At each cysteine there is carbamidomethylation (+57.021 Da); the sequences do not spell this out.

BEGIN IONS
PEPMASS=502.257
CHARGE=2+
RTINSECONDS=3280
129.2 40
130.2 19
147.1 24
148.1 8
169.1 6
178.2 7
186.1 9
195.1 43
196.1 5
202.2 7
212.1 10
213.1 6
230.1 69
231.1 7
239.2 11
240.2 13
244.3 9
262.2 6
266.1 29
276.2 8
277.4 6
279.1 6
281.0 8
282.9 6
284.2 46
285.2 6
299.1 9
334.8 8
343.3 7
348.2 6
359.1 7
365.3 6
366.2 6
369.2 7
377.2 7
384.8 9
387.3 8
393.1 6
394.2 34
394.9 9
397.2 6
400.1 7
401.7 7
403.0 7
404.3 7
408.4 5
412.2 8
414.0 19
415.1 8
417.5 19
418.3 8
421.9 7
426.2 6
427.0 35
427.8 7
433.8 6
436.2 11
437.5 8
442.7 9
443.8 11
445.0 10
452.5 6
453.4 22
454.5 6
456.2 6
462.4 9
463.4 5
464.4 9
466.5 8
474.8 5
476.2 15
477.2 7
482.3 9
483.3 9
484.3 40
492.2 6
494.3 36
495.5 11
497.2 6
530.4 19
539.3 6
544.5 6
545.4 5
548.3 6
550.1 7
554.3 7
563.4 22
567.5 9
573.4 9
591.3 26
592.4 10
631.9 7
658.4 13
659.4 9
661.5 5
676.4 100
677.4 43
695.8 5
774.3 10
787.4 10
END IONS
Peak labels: y1 +K at 147.1, y2 +H at 284.2, y3 +I at 397.2, y4 +P at 494.3, y5 +S(+79.97) at 661.5, y6 +L at 774.3, b2 +TQ at 230.1, b3 +L at 343.3, y1-H2O at 129.2, y2-H2O at 266.1, y5-H3PO4 at 563.4, y6-H3PO4 at 676.4, b2-H2O at 212.1, b4-H3PO4 at 412.2, b4-H2O at 492.2, a2 at 202.2, parent-H3PO4 2+ at 453.4, y4 iso1 at 495.5, y6-H3PO4 iso1 at 677.4
Candidate: TQLS(+79.97)PIHK
Probability correct: 0.99
PTMs: phosphorylation on S4
Share of listed intensity explained: 38%
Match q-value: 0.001
Organism: Saccharomyces cerevisiae

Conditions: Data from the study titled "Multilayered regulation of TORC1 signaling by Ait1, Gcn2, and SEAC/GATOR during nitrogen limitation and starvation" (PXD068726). The sample analysed here came from Saccharomyces cerevisiae. The digesting enzyme was trypsin. Data were collected on Orbitrap Fusion Lumos. Fragment masses are of low resolution, good to about 0.5 m/z.